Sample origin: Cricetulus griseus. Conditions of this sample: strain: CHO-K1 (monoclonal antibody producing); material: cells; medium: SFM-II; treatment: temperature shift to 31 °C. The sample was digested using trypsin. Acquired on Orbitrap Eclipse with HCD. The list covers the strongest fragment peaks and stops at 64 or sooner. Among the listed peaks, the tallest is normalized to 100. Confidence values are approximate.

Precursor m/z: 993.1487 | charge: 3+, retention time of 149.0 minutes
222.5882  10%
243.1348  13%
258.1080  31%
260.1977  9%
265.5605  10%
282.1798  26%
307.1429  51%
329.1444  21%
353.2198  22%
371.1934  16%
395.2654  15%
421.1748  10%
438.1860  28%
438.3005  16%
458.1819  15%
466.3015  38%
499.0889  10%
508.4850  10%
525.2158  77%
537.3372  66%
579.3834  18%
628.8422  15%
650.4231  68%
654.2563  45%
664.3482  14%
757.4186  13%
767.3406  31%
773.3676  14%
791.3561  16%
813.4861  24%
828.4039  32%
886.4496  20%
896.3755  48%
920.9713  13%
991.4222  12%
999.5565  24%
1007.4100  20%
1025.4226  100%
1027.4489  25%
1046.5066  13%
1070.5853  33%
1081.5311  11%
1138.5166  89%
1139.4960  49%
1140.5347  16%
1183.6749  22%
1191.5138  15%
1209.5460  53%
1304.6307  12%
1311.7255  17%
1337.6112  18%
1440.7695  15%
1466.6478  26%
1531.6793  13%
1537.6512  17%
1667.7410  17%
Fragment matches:
- 307.14: y2 +C(cam)K
- 438.19: y3 +M
- 525.22: y4 +S
- 654.26: y5 +E
- 767.34: y6 +L
- 896.38: y7 +E
- 1025.42: y8 +E
- 1138.52: y9 +I
- 1209.55: y10 +A
- 1337.61: y11 +Q
- 1466.65: y12 +E
- 282.18: b3 +LAP
- 395.27: b4 +L
- 466.30: b5 +A
- 537.34: b6 +A
- 650.42: b7 +I
- 813.49: b8 +Y
- 1070.59: b10 +QE
- 1183.67: b11 +I
- 1311.73: b12 +Q
- 1440.77: b13 +E
- 1007.41: y8-H2O
- 243.13: internal EI
- 258.11: internal QE
- 329.14: internal QEA
- 353.22: internal APLA
- 371.19: internal QEI
Top candidate: LAPLAAIYQEIQEAEQAIEELESMC(cam)K (99%)
Elemental formula: C129H209N31O45S2
Monoisotopic mass: 2976.4460 Da
Precursor mass error: -7.3 ppm
Bonds covered: 21 of 25
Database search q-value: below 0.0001